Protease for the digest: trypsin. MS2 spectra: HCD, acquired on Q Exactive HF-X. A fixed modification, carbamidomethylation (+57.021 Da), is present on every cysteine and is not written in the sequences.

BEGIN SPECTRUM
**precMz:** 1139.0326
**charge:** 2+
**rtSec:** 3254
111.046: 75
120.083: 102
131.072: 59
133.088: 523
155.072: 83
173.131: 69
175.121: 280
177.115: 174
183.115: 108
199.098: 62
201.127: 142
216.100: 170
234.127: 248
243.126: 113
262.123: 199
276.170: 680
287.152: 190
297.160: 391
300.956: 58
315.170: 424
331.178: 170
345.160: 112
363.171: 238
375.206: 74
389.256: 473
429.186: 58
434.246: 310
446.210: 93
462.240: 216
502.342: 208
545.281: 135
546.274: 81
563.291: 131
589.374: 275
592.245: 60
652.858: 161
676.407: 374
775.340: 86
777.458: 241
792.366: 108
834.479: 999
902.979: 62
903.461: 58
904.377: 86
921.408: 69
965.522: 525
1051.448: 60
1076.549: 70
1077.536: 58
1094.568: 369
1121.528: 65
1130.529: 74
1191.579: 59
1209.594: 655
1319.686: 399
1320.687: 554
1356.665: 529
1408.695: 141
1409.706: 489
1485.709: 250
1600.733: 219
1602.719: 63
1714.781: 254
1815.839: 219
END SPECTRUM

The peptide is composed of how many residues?
20 residues long.

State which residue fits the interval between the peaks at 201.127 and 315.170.
The gap amounts to 114.043; the matching residue is asparagine (N) at residue mass 114.043.

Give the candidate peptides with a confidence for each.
{"VTNFTNDEFDEMGTSSLITR": "99%"}

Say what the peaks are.
- 120.083: F immonium
- 173.131: a2
- 175.121: y1
- 183.115: b2-H2O
- 201.127: b2
- 216.100: int(TN)
- 234.127: int(NF-CO)
- 262.123: int(NF)
- 276.170: y2
- 297.160: b3-H2O
- 315.170: b3
- 345.160: int(TNF-H2O)
- 363.171: int(TNF)
- 389.256: y3
- 434.246: a4
- 462.240: b4
- 502.342: y4
- 545.281: b5-H2O
- 563.291: b5
- 589.374: y5
- 676.407: y6
- 775.340: b7-NH3
- 777.458: y7
- 792.366: b7
- 834.479: y8
- 904.377: b8-NH3
- 921.408: b8
- 965.522: y9
- 1051.448: b9-NH3
- 1076.549: y10-H2O
- 1077.536: y10-NH3
- 1094.568: y10
- 1130.529: precursor-NH3(2+)
- 1191.579: y11-H2O
- 1209.594: y11
- 1356.665: y12
- 1485.709: y13
- 1600.733: y14
- 1714.781: y15
- 1815.839: y16